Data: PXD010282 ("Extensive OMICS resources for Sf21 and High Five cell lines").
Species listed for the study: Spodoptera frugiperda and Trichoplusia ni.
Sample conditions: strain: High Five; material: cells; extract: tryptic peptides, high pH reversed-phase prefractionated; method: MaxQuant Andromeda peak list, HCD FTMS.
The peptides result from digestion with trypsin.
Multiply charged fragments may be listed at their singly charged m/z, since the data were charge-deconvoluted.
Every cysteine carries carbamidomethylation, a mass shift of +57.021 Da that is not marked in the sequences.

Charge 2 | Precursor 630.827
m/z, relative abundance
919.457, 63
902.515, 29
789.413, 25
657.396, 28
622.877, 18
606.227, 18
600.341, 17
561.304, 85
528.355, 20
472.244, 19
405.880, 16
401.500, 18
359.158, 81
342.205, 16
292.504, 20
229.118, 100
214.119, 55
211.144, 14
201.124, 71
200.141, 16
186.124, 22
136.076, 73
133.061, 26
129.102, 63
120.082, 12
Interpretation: IDLGDFKLPEN
Posterior probability: 0.99
Formula: C57H89N13O19
Theoretical neutral mass: 1259.6398 Da
Backbone bonds with an ion: 6 of 10
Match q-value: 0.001
Taxon: Trichoplusia ni
Matched peaks: 133.061: y1, 359.158: y3, 472.244: y4, 600.341: y5, 919.457: y8, 229.118: b2, 342.205: b3, 789.413: b7, 902.515: b8, 201.124: a2, 211.144: internal-LP, 120.082: imm. F